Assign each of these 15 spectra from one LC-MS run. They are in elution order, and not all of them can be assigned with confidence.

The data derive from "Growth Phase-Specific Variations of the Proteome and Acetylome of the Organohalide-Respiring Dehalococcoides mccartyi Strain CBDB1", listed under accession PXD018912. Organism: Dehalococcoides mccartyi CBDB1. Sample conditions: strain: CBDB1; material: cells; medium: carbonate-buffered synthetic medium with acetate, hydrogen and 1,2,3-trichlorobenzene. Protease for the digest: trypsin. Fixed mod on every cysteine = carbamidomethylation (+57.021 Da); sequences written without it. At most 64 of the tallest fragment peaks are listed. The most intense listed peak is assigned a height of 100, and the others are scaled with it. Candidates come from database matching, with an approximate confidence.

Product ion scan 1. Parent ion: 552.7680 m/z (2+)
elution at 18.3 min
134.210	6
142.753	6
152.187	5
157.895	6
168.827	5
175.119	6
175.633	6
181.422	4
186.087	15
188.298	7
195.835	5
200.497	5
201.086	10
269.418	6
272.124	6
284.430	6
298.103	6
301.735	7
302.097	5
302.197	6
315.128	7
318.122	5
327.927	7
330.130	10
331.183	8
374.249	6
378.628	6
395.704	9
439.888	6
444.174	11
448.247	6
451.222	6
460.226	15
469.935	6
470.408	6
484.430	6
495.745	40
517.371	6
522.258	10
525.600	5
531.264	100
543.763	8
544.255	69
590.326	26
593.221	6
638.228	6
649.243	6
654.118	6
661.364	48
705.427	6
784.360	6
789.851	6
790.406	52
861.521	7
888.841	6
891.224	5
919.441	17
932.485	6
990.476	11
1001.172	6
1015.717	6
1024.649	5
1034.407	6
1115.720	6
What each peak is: nothing assigned
Call: no peptide assigned

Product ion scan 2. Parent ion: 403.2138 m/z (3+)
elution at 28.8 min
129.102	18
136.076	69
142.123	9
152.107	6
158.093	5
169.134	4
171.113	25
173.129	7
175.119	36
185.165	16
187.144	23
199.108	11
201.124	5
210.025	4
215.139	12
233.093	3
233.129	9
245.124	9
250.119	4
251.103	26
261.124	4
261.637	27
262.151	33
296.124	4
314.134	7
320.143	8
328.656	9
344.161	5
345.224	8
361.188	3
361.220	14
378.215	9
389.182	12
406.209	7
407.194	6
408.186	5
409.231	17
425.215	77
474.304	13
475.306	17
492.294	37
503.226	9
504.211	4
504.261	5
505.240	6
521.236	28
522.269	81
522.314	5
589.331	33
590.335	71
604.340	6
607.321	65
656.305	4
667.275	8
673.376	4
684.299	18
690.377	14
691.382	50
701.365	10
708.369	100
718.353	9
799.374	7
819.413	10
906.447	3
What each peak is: nothing assigned
Call: no peptide assigned
A peptide near this m/z would explain some peaks: DYKNYPYSR (3+, m/z 402.52): y1 175.119, y2 262.151, b3 407.194, y3 425.215, b4 521.236, y4 522.269, b5 684.299, y6 799.374

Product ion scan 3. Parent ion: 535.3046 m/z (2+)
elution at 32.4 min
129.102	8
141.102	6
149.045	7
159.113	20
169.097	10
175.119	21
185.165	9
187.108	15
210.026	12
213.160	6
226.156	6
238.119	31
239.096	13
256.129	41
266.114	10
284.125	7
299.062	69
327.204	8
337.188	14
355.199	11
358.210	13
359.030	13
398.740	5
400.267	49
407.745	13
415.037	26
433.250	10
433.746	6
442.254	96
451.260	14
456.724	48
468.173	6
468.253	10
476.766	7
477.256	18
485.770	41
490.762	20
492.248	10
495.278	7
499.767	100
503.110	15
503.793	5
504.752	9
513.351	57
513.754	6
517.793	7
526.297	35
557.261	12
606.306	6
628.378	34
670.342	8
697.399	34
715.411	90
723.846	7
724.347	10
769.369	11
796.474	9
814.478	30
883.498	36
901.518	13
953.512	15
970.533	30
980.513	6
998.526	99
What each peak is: nothing assigned
Call: unknown

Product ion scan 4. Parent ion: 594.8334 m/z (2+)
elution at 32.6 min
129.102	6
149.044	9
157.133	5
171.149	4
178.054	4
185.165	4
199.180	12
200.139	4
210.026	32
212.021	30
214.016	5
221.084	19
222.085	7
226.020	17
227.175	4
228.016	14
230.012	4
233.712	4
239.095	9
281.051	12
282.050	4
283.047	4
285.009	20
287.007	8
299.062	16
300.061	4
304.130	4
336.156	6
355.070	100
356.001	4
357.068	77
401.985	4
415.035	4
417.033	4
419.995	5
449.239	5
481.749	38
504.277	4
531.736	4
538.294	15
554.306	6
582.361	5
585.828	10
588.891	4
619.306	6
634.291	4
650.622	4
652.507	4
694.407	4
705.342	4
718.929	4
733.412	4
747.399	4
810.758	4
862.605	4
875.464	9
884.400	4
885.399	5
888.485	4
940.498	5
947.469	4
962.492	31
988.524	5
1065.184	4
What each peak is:
504.277	y4
619.306	y5
747.399	y6
875.464	y8
962.492	y9
481.749	y9(2+)
538.294	y10(2+)
227.175	b2
199.180	a2
585.828	p-H2O(2+)
Call: LLSGAKDSLER
Est. probability: 85%

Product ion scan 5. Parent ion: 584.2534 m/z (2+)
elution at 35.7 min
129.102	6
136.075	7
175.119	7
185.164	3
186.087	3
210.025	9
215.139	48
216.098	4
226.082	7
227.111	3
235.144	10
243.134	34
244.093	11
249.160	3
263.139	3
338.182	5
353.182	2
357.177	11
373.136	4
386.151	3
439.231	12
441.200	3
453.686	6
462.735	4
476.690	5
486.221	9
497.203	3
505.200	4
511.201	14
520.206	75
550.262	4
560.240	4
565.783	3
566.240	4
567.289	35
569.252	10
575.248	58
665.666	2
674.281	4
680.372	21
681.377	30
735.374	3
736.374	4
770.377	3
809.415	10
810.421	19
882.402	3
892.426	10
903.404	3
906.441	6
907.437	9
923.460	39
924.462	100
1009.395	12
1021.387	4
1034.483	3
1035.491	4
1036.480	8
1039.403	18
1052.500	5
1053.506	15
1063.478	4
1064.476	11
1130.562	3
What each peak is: nothing assigned
Call: unidentified

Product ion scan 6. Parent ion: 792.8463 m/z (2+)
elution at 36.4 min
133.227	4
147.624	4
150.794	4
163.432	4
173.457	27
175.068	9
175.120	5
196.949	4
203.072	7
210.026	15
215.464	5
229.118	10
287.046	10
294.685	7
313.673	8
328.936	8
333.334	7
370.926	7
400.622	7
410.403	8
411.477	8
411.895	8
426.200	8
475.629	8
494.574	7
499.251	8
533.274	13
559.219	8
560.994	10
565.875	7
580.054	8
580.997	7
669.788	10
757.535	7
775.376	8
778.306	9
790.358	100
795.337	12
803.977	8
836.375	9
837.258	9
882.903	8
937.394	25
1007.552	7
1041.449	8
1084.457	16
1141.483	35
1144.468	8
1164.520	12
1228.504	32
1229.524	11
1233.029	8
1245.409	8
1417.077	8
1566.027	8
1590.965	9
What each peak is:
790.358	y8
937.394	y9
1084.457	y10
1141.483	y11
1228.504	y12
229.118	b2
795.337	b7
1164.520	y12-CH4SO
669.788	y13-H2O(2+)
426.200	b4-H2O
778.306	b7-NH3
Call: LDQSGFM(+15.99)PADSDSAK
Est. probability: 90%

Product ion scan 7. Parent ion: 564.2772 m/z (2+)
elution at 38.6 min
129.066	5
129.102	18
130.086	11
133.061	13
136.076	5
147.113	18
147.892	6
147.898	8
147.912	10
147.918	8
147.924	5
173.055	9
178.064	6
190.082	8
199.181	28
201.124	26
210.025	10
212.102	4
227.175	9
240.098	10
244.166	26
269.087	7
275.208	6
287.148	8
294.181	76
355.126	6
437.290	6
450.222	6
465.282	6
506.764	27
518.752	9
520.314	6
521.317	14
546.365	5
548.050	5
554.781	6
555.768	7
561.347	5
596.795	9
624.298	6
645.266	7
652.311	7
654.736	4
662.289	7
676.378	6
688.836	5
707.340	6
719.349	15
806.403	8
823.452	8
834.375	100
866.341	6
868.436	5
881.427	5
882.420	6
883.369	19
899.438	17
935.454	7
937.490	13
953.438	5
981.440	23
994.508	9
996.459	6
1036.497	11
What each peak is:
147.113	y1
294.181	y2
899.438	y7
450.222	y7(2+)
506.764	y8(2+)
719.349	b6
834.375	b7
981.440	b8
129.102	y1-H2O
130.086	y1-NH3
881.427	y7-H2O
994.508	y8-H2O
201.124	a2
555.768	p-NH3(2+)
136.076	immonium Y
Call: DLGNRYDFK
Est. probability: 85%

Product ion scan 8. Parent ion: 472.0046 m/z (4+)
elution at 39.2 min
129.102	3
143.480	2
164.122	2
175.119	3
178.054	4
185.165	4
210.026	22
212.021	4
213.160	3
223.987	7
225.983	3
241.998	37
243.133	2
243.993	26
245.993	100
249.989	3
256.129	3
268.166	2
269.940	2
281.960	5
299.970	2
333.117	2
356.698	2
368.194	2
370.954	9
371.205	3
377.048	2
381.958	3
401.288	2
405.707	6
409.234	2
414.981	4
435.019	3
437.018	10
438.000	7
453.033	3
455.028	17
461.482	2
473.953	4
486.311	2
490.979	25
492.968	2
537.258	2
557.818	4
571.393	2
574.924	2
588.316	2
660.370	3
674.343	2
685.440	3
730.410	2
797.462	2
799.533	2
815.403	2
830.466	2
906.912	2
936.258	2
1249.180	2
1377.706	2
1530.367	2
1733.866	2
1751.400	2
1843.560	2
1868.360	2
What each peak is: nothing assigned
Call: unassigned

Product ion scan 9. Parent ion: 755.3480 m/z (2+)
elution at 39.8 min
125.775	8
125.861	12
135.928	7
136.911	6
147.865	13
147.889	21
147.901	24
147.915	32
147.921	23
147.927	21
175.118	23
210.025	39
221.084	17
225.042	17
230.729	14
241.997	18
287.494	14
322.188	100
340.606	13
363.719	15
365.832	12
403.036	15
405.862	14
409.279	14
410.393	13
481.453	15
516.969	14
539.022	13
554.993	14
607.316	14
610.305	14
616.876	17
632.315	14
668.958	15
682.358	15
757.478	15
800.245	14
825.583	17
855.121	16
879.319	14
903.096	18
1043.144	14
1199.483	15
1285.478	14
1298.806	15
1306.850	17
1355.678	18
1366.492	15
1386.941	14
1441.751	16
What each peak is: nothing assigned
Call: no confident match

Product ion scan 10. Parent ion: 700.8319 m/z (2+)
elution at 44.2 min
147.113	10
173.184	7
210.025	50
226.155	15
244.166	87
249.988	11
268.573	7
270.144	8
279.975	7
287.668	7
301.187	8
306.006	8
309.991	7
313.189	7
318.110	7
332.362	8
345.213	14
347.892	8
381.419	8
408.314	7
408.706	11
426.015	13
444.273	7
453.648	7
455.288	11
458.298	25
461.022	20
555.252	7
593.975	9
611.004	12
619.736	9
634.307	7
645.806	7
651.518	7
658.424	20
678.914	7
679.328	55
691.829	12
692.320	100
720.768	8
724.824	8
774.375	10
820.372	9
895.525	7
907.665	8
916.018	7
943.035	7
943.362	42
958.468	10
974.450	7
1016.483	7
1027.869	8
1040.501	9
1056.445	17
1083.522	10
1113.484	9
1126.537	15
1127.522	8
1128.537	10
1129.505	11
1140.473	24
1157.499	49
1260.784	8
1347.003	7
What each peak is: nothing assigned
Call: unidentified

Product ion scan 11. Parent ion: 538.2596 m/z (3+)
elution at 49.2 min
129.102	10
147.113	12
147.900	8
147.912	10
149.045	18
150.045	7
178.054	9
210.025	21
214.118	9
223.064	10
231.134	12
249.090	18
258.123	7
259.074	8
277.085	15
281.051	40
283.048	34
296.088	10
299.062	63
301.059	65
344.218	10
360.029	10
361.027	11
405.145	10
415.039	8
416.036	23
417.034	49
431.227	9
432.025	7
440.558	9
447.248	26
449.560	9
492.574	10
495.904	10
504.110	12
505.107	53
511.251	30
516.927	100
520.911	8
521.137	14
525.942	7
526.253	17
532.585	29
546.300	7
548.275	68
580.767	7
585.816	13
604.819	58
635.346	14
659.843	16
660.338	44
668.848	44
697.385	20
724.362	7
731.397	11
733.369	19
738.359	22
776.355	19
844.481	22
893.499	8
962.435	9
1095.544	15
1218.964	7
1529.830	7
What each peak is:
147.113	y1
447.248	y7(2+)
1095.544	y9
548.275	y9(2+)
604.819	y10(2+)
668.848	y11(2+)
733.369	y12(2+)
277.085	b2
405.145	b3
129.102	y1-H2O
659.843	y11-H2O(2+)
660.338	y11-NH3(2+)
724.362	y12-H2O(2+)
259.074	b2-H2O
249.090	a2
516.927	p-CH4SO(3+)
532.585	p-NH3(3+)
Call: M(+15.99)EQISDSIRENFK
Est. probability: 95%

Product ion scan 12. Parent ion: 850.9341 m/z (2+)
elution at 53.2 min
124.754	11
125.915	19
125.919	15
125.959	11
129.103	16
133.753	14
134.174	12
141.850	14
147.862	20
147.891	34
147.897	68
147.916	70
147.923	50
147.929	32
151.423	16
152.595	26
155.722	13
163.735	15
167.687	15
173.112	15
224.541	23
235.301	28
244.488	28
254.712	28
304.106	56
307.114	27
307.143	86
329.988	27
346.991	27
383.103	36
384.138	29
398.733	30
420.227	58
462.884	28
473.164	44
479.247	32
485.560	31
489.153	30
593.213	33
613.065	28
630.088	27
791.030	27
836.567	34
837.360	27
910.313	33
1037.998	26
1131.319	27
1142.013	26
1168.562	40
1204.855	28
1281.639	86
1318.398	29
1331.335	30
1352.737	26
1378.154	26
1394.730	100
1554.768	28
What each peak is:
307.143	y2
420.227	y3
1168.562	b11
1281.639	b12
1394.730	b13
1554.768	b14
129.103	y1-H2O
Call: (-17.03)-QAQSDTTRPSLIICK
Est. probability: 35%

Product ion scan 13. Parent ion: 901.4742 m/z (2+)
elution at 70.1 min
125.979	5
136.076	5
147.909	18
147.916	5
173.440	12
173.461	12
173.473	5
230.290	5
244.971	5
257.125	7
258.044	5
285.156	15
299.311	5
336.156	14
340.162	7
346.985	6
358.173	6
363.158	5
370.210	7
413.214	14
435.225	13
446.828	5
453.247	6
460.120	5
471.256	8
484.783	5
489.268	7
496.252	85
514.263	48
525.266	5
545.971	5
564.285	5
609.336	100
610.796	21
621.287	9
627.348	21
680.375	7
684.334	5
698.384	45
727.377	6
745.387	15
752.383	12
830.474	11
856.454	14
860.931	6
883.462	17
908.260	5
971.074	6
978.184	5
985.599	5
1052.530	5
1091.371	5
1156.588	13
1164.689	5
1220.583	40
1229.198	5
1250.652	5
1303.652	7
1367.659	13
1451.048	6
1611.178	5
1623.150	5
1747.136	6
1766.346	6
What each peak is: nothing assigned
Call: unidentified

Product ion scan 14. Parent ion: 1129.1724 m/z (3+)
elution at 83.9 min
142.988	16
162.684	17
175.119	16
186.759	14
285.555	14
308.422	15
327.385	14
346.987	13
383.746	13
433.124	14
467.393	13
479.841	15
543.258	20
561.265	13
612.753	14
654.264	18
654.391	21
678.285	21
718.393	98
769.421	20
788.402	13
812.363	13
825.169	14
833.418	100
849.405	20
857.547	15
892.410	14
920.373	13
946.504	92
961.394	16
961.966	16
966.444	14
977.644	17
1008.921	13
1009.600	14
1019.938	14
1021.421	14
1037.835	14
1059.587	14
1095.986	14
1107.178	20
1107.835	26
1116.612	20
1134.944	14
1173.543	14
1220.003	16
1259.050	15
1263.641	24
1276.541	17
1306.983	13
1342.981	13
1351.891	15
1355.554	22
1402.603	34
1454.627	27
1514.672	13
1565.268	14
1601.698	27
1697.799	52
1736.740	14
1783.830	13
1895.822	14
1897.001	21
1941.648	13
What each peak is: nothing assigned
Call: unassigned
A peptide near this m/z would explain some peaks: SPFASAPVVDNGTVYVGCFDR (2+, m/z 1129.53): y1 175.119, b6 561.265, y5 654.264, y10 1173.543, y12 1402.603, y15 1697.799

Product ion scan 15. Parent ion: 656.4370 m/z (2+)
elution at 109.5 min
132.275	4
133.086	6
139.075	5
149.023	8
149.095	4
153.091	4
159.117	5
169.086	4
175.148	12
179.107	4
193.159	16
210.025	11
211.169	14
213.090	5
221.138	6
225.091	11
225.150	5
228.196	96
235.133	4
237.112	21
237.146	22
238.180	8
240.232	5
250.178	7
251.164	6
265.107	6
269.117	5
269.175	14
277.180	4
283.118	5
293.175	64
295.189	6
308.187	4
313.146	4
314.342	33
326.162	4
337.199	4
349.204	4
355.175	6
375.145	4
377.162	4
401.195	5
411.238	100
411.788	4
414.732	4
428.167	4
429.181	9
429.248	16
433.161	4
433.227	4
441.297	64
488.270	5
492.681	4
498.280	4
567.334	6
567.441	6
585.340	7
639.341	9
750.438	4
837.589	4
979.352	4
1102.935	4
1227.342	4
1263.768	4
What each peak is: nothing assigned
Call: unknown